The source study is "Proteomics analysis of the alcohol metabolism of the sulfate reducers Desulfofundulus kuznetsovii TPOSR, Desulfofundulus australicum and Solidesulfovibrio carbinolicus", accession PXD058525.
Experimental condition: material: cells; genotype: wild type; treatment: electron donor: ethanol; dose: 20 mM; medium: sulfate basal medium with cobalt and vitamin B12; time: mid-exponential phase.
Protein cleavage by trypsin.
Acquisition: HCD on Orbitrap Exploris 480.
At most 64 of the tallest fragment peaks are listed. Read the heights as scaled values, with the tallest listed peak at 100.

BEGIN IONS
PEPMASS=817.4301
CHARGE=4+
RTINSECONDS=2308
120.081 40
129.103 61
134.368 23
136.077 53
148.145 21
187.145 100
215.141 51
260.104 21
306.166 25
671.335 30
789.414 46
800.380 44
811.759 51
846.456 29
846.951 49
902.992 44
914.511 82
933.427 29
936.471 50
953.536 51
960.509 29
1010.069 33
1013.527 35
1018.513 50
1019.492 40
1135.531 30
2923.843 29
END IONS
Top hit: TIIEDHFDYNLTLEDLLTRTNKTEMLK
Chance of being right: 60%
Other contenders: n/a
Ions assigned: 187.15 -> a2, 129.10 -> y1-H2O, 136.08 -> imm(Y), 953.54 -> y16^2, 215.14 -> b2, 846.95 -> y14^2 isotope, 902.99 -> y15^2, 120.08 -> imm(F), 1010.07 -> y17^2, 846.46 -> y14^2